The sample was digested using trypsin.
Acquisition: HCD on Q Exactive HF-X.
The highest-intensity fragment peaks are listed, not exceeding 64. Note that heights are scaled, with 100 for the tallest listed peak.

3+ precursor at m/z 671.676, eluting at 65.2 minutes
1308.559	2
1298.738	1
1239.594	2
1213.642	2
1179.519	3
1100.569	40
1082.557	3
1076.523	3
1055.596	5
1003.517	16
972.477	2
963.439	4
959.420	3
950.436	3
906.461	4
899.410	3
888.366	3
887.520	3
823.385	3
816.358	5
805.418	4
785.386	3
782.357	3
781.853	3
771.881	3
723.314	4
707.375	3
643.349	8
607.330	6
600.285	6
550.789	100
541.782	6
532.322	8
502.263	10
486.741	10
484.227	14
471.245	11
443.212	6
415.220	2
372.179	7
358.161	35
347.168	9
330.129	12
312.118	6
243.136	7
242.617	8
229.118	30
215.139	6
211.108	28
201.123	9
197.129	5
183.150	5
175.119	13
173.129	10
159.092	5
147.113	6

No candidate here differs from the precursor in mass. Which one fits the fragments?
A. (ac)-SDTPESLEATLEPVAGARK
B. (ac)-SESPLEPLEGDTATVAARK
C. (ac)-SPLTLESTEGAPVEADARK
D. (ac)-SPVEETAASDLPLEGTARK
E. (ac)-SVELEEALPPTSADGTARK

E: (ac)-SVELEEALPPTSADGTARK.

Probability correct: 99%
Fragment matches:
  147.113 y1
  532.322 y5
  805.418 y8
  906.461 y9
  1003.517 y10
  502.263 y10++
  1100.569 y11
  550.789 y11++
  1213.642 y12
  607.330 y12++
  707.375 y14++
  229.118 b2
  358.161 b3
  471.245 b4
  600.285 b5
  1082.557 y11-H2O
  541.782 y11-H2O++
  211.108 b2-H2O
  782.357 b7-H2O
  201.123 a2
  215.139 int(EL-CO)
  243.136 int(EL)
  312.118 int(EEA-H2O)
  330.129 int(EEA)
  372.179 int(ELE)
  443.212 int(LEEA)